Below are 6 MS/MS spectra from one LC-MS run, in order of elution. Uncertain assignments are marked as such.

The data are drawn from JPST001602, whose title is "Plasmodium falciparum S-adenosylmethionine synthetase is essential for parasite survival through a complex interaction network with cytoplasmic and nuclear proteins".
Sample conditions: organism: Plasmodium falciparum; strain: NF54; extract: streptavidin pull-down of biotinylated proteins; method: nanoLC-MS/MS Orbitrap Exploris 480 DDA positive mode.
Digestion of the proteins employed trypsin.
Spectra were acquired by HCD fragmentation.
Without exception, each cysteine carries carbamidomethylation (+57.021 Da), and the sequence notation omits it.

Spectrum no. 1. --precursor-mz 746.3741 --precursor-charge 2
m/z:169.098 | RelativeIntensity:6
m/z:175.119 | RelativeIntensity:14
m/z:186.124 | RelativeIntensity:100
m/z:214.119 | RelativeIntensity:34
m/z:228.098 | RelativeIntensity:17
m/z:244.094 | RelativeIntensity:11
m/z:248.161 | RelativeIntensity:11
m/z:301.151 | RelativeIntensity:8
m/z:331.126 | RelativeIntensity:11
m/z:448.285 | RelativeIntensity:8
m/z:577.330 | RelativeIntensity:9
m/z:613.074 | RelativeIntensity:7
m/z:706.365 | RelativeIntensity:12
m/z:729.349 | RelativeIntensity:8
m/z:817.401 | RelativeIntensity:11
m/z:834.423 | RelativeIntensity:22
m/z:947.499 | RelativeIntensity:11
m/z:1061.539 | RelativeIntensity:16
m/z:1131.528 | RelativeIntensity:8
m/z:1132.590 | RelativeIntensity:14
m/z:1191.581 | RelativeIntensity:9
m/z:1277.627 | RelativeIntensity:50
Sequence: NVSENIQEESITK via the M+1 peak [near certain]
Modifications: none
Chemical formula: C61H103N17O26
Observed mass: 1490.734 Da (M+1 peak)
Order taken from the database: N1-V2, S10-I11, T12-K13
Ion assignments: {"y2": 248.16, "y4": 448.29, "y5": 577.33, "y6": 706.37, "y7": 834.42, "y8": 947.50, "y9": 1061.54, "y11": 1277.63, "b2": 214.12, "b3": 301.15, "y7-NH3": 817.40, "a2": 186.12, "internal-EN": 244.09, "internal-SEN": 331.13}

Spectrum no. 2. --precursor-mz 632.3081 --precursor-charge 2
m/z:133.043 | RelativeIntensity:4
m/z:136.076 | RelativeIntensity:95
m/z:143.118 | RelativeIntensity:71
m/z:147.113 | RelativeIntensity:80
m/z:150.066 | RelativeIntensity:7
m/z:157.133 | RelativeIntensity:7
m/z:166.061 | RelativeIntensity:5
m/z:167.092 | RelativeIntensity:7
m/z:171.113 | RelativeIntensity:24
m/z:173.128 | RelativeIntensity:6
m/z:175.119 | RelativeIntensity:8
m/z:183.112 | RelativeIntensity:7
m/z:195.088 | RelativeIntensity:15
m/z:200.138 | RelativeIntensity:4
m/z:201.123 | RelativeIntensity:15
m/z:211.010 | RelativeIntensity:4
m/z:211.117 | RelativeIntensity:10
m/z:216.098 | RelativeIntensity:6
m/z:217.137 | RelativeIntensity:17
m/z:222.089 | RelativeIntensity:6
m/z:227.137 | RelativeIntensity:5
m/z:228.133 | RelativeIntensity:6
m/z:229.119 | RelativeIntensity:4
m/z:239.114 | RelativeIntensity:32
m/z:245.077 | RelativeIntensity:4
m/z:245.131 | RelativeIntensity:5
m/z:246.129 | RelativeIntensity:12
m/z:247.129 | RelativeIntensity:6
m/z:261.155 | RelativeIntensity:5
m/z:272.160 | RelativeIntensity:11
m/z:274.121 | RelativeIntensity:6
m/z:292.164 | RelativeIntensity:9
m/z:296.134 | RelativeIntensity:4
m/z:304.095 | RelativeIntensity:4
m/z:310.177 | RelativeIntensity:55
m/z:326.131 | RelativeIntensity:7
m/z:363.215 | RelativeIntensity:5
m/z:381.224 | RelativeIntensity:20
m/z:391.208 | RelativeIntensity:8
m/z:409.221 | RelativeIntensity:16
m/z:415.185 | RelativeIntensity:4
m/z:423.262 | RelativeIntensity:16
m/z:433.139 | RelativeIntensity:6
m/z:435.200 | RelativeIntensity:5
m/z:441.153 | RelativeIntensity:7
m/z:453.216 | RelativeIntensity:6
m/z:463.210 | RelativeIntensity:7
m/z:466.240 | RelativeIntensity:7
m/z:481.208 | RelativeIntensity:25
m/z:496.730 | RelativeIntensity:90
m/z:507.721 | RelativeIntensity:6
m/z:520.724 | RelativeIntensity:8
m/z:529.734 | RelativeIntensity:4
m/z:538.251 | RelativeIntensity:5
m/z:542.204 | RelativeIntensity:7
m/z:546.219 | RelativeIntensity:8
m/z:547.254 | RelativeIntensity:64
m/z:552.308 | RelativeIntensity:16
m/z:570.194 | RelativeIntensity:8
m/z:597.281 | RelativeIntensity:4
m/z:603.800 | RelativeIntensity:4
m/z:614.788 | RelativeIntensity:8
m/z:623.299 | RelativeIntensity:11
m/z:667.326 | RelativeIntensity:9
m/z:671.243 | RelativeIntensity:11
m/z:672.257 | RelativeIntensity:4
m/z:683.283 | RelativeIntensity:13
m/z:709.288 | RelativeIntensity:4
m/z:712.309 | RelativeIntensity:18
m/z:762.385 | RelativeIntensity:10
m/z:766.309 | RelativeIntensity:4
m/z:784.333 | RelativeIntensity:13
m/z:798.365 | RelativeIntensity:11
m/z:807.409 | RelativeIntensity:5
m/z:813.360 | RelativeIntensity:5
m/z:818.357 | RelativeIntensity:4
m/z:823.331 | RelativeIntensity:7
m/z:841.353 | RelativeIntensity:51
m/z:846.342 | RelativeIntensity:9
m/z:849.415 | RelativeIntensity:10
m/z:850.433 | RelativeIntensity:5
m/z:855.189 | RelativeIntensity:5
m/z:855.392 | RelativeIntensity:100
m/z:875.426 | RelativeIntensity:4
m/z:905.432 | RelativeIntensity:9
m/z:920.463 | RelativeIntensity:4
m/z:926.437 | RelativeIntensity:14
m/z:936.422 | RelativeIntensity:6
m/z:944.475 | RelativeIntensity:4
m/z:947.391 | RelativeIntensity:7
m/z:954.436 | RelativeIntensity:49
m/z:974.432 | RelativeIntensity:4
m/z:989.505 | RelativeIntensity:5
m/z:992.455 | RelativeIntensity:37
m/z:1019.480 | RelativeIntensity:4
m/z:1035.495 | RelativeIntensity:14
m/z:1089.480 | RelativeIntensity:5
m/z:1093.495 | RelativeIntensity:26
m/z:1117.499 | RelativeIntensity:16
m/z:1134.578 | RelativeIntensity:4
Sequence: GITHGMDELYK [near certain]
Modifications: none
Chemical formula: C55H86N14O18S
Observed mass: 1262.602 Da
Specificity: one end was not made by the enzyme
Order taken from the database: none
Ion assignments: {"y1": 147.11, "y2": 310.18, "y3": 423.26, "y4": 552.31, "y5": 667.33, "y6": 798.37, "y7": 855.39, "y8": 992.46, "y8++": 496.73, "y9": 1093.50, "y9++": 547.25, "y10++": 603.80, "b2": 171.11, "b3": 272.16, "b4": 409.22, "b5": 466.24, "b6": 597.28, "b7": 712.31, "b8": 841.35, "b9": 954.44, "b10": 1117.50, "y2-H2O": 292.16, "y8-H2O": 974.43, "y9-H2O++": 538.25, "b4-H2O": 391.21, "b9-H2O": 936.42, "a2": 143.12, "a4": 381.22, "a8": 813.36, "a9": 926.44, "parent-H2O++": 623.30, "internal-HG-CO": 167.09, "internal-HG": 195.09, "internal-TH-CO": 211.12, "internal-TH": 239.11, "internal-DE": 245.08, "internal-THG": 296.13, "internal-GMD": 304.10, "internal-HGM": 326.13, "internal-GMDE": 433.14, "internal-HGMD": 441.15, "imm. Y": 136.08}

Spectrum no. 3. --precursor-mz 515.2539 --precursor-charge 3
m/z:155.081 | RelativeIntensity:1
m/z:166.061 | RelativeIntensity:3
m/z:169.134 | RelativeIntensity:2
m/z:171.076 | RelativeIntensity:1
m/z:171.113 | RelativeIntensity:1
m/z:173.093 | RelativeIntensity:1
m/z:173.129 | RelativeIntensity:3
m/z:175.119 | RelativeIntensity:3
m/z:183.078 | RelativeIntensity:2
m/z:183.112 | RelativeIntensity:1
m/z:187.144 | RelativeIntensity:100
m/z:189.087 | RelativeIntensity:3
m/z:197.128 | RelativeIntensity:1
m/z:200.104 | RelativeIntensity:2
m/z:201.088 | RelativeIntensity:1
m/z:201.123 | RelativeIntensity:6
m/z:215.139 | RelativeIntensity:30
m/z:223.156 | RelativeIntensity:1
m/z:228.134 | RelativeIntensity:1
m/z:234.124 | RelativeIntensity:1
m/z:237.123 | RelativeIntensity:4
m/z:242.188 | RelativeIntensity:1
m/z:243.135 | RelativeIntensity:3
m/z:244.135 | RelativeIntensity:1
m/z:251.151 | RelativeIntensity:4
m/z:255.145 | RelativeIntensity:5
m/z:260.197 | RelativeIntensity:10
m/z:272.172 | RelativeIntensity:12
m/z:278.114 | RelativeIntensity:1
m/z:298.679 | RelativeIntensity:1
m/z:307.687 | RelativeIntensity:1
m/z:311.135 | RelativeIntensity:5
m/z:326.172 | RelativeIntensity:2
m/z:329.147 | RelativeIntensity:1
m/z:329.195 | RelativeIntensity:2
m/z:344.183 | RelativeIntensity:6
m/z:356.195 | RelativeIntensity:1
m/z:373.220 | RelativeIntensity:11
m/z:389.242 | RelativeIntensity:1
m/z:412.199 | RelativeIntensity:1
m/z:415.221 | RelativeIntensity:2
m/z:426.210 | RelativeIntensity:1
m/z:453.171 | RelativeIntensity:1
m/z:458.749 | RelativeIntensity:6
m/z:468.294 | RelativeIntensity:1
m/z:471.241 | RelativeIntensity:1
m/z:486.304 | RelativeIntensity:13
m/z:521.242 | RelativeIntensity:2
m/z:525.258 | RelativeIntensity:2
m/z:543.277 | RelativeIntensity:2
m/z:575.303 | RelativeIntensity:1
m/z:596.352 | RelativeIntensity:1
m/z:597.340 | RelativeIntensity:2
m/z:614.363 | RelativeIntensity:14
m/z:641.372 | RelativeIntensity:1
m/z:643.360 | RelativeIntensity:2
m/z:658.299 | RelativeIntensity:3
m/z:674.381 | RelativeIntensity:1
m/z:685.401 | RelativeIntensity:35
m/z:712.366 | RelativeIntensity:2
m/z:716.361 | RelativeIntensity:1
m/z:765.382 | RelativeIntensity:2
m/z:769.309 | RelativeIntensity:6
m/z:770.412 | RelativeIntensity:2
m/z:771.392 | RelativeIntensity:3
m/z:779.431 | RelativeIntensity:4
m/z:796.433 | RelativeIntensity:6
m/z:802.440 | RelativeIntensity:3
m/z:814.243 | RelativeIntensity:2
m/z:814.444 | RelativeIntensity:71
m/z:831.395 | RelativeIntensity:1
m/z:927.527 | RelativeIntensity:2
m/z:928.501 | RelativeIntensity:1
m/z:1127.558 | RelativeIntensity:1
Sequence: LSSEENIIHMNEK [likely]
Observed mass: 1542.740 Da
Ion assignments: {"y4": 521.24, "y5": 658.30, "y6": 771.39, "y9": 1127.56, "b2": 201.12, "b2-H2O": 183.11, "a2": 173.13}

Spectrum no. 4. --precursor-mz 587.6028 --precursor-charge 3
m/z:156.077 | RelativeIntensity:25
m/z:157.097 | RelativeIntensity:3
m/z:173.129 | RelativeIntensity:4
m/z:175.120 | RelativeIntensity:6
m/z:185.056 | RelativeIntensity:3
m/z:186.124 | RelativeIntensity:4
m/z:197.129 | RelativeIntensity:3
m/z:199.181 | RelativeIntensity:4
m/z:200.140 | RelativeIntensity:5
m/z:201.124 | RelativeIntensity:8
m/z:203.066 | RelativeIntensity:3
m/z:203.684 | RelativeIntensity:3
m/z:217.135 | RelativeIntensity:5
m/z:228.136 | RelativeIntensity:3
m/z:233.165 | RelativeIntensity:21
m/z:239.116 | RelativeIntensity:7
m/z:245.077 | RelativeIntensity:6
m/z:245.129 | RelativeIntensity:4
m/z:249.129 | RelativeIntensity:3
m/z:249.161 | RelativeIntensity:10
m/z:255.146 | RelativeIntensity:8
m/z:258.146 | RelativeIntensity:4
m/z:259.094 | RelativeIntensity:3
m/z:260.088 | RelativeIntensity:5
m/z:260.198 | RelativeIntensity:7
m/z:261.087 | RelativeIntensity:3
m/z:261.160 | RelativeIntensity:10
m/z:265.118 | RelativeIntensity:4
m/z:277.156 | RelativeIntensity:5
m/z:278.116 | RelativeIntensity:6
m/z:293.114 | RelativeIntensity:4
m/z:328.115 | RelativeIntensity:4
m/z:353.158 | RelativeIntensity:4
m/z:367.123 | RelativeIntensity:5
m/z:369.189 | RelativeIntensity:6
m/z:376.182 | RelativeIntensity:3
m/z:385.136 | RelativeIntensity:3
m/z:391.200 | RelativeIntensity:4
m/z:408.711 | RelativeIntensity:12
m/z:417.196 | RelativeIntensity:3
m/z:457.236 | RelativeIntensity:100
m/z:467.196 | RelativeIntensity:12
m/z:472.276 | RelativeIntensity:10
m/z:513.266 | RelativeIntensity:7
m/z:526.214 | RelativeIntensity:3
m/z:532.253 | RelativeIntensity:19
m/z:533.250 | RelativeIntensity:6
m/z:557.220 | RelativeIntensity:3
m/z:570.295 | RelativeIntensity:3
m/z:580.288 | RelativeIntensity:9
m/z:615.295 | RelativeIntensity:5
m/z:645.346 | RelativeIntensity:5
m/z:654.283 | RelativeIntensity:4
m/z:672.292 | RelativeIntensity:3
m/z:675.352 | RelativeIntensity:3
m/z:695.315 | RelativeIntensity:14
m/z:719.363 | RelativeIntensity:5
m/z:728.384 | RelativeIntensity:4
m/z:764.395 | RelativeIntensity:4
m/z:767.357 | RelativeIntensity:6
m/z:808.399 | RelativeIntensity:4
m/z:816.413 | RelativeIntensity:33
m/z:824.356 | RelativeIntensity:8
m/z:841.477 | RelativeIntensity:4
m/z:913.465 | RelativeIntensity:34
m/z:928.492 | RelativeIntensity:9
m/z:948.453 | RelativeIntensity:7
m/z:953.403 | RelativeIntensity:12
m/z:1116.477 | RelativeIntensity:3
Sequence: HTNNLDEEYIYNVH [near certain]
Modifications: none
Chemical formula: C77H109N21O27
Observed mass: 1759.787 Da
Specificity: one end was not made by the enzyme
Order taken from the database: H1-T2
Ion assignments: {"y1": 156.08, "y2": 255.15, "y3": 369.19, "y4": 532.25, "y5": 645.35, "y6": 808.40, "b2": 239.12, "b3": 353.16, "b4": 467.20, "b5": 580.29, "b6": 695.32, "b7": 824.36, "b8": 953.40, "b9": 1116.48, "internal-IYN": 391.20}

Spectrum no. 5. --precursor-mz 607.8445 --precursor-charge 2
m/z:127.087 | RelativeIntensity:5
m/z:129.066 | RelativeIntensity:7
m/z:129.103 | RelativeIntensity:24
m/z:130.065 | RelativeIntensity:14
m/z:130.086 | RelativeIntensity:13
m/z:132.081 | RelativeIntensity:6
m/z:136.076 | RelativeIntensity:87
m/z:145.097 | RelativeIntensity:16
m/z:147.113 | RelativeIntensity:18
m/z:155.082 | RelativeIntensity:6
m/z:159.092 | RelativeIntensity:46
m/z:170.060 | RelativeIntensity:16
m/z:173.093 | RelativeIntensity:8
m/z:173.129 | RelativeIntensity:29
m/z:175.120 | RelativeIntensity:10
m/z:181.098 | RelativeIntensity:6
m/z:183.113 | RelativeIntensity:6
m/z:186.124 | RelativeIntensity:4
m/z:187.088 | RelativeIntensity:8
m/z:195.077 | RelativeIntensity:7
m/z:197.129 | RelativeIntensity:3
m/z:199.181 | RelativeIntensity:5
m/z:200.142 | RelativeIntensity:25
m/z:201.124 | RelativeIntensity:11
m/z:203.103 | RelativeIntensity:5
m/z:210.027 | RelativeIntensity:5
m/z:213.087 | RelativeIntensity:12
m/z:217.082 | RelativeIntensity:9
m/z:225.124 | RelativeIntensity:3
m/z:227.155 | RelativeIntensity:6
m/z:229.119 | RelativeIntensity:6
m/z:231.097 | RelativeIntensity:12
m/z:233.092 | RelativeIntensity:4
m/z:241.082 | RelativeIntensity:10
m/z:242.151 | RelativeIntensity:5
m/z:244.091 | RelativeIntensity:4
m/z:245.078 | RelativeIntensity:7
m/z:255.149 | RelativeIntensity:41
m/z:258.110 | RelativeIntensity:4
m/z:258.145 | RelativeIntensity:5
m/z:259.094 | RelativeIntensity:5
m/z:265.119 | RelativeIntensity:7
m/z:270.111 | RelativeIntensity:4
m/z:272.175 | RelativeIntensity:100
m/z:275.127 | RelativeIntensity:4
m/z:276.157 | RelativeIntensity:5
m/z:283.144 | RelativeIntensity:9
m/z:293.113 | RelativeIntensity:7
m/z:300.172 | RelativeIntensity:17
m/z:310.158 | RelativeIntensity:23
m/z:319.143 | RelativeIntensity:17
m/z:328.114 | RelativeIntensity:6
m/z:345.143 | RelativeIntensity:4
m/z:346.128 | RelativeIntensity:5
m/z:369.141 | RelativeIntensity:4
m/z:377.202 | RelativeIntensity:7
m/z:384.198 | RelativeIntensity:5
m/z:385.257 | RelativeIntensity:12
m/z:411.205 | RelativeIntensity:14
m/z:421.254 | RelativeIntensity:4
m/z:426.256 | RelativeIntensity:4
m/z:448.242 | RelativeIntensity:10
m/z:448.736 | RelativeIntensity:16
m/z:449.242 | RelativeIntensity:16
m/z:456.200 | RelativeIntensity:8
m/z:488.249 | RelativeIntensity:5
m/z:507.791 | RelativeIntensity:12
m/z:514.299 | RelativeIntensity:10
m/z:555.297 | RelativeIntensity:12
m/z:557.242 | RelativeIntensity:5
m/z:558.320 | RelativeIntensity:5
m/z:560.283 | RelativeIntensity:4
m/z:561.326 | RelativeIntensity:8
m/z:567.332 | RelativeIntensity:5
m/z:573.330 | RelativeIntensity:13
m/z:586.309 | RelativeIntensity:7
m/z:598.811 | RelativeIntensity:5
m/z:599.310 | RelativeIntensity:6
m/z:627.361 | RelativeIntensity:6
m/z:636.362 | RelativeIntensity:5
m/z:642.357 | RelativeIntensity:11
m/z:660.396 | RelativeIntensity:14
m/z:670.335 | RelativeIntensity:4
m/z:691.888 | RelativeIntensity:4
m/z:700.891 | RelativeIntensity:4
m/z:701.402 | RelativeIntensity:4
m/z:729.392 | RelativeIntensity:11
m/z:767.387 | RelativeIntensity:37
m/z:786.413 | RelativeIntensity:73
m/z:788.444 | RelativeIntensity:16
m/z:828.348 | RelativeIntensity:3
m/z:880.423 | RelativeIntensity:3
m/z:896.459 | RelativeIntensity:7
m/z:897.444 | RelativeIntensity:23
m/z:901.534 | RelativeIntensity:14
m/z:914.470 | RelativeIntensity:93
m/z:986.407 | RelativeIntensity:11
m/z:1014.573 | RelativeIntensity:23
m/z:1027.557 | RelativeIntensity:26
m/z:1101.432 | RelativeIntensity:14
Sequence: TVK(bio)VIATEK [toss-up]
Observed mass: 1213.674 Da
Ion assignments: {"y1": 147.11, "y2": 276.16, "y3": 377.20, "y4": 448.24, "y5": 561.33, "y6": 660.40, "y7": 1014.57, "y7++": 507.79, "b2": 201.12, "b3": 555.30, "y1-H2O": 129.10, "y1-NH3": 130.09, "y2-H2O": 258.15, "b2-H2O": 183.11, "b4-H2O": 636.36, "a2": 173.13}

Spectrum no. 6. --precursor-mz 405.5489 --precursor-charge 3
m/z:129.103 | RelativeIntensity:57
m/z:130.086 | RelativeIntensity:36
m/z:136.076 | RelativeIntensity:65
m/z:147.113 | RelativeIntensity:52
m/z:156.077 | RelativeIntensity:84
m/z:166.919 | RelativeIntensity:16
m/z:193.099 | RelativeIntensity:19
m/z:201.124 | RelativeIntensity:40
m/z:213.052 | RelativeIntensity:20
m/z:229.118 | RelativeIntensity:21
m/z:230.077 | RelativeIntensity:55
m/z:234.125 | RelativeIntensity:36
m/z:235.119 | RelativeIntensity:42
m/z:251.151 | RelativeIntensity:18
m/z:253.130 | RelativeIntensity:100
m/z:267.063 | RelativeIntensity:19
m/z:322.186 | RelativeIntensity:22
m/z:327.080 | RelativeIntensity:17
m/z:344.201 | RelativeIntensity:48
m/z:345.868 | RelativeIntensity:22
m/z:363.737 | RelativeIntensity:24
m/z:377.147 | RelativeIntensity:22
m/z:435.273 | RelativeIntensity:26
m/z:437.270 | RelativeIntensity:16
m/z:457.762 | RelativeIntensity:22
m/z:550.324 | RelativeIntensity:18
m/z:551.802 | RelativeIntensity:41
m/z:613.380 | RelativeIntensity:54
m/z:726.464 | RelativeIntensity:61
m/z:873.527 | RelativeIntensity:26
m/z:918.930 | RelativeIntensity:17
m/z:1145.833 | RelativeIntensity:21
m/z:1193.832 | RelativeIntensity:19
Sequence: NDANIHALLPH [near certain]
Modifications: none
Chemical formula: C53H83N17O16
Observed mass: 1213.625 Da
Specificity: one end was not made by the enzyme
Order taken from the database: N1-D2, N4-I5, H6-L9
Ion assignments: {"y1": 156.08, "y2": 253.13, "y6++": 344.20, "y8++": 457.76, "b2": 230.08, "y2-H2O": 235.12, "b2-NH3": 213.05, "internal-IHA": 322.19, "internal-IHAL": 435.27}